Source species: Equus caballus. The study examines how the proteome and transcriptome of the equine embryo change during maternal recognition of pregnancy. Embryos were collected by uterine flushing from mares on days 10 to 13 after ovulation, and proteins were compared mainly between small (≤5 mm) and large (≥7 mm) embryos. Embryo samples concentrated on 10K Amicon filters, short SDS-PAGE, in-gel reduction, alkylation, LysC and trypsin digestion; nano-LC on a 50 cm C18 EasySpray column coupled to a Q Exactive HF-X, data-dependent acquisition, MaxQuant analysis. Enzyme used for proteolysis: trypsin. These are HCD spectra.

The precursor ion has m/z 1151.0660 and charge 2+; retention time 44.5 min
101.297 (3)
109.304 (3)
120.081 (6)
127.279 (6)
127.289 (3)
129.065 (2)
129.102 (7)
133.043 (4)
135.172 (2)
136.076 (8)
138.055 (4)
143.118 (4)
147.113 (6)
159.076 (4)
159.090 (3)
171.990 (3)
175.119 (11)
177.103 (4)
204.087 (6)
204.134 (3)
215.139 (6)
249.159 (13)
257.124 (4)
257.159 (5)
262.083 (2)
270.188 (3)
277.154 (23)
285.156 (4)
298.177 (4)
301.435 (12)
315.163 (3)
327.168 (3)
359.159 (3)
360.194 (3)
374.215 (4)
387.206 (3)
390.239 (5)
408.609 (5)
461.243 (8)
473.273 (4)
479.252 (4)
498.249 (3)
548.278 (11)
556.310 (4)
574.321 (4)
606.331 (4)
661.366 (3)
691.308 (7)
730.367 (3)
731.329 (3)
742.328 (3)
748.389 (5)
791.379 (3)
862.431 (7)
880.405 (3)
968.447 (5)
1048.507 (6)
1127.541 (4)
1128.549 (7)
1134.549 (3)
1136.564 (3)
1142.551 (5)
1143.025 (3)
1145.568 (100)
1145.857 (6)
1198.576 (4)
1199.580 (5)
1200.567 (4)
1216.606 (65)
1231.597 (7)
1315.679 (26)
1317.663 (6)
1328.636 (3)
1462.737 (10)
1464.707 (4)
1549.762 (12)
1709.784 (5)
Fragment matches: 175.119: y_1, 374.215: y_3, 461.243: y_4, 548.278: y_5, 661.366: y_6, 748.389: y_7, 862.431: y_8, 1048.507: y_9, 1145.568: y_10, 1216.606: y_11, 1315.679: y_12, 1462.737: y_13, 1549.762: y_14, 1709.784: y_15, 277.154: b_2, 390.239: b_3, 1127.541: y_10-H2O, 1128.549: y_10-NH3, 1198.576: y_11-H2O, 1199.580: y_11-NH3, 473.273: b_4-H2O, 574.321: b_5-H2O, 968.447: b_8-H2O, 249.159: a_2, 1142.551: precursor-NH3^2, 159.076: internal-SA, 215.139: internal-IT, 262.083: internal-TC[+57.0215], 479.252: internal-YITT, 120.081: imm. F, 133.043: imm. C(cam), 136.076: imm. Y, 159.090: imm. W
Hits:
- LYITTC[+57.0215]SFVAPWNSLSSAQR (high)
PTMs: carbamidomethylation on C6
Precursor mass error: -3.7 ppm
Intensity explained: 69%
Bond coverage: 16 of 19
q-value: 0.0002
Species: Equus caballus
Stretches of unproven order: L1-Y2, A18-Q19